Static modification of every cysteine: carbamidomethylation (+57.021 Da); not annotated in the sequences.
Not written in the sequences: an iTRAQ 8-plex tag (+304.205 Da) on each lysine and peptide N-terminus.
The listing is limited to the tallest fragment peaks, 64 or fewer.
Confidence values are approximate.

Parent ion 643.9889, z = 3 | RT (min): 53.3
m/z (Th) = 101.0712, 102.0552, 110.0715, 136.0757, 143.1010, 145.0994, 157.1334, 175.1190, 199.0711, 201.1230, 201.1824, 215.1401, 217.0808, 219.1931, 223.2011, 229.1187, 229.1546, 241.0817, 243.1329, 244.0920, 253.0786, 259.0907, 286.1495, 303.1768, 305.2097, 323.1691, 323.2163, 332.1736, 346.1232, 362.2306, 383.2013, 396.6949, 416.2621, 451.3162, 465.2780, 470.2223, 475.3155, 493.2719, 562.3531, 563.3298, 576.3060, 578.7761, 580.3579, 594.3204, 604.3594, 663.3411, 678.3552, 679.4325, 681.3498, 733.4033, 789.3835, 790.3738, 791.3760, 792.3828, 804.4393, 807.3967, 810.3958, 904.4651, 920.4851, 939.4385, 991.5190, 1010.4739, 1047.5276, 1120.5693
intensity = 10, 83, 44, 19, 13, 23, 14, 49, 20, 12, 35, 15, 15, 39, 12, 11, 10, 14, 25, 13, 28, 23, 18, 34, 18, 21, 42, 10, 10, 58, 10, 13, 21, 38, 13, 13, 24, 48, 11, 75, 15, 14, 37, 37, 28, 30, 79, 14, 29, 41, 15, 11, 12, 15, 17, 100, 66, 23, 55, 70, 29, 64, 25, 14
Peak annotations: 175.1190 y1 +R, 303.1768 y2 +Q, 416.2621 y3 +L, 563.3298 y4 +F, 678.3552 y5 +D, 807.3967 y6 +E, 920.4851 y7 +L, 991.5190 y8 +A, 1120.5693 y9 +E, 362.2306 b1 +G, 493.2719 b2 +M, 594.3204 b3 +T, 681.3498 b4 +S, 810.3958 b5 +E, 939.4385 b6 +E, 1010.4739 b7 +A, 286.1495 y2-NH3, 789.3835 y6-H2O, 790.3738 y6-NH3, 576.3060 b3-H2O, 663.3411 b4-H2O, 792.3828 b5-H2O, 465.2780 a2, 199.0711 int SE-H2O, 215.1401 int LE-CO, 217.0808 int SE, 241.0817 int EE-H2O, 243.1329 int LE, 259.0907 int EE, 346.1232 int SEE, 101.0712 immonium Q, 102.0552 immonium E, 305.2097 whole tag
ID: GMTSEEALEDFLQR
Probability correct: 99%
Competing matches: nothing close
Modified residues: only the fixed ones; Explained intensity: 64%; Bond coverage: 13 of 13; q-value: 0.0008; Source protein: Putative 6-phosphofructo-2-kinase/fructose-2,6-bisphosphatase 2 isoform X2 (C7M84_019763, A0A3R7MI93); Location: 359-372; Protein's organism: Penaeus vannamei
Apparently also in the isolation window: GLEEAQDILEFNTQVEK/4 at m/z 643.60, with 451.3162 y1, 475.3155 b2, 580.3579 y2, 604.3594 b3, 679.4325 y3, 733.4033 b4, 804.4393 b5, 1047.5276 b7

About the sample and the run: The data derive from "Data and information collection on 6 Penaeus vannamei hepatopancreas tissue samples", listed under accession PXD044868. The analysed material came from Penaeus vannamei. The sample: material: hepatopancreas; treatment: white spot syndrome virus infection; time: 12 h post infection. Digestion was done with trypsin. Acquired on Q Exactive HF.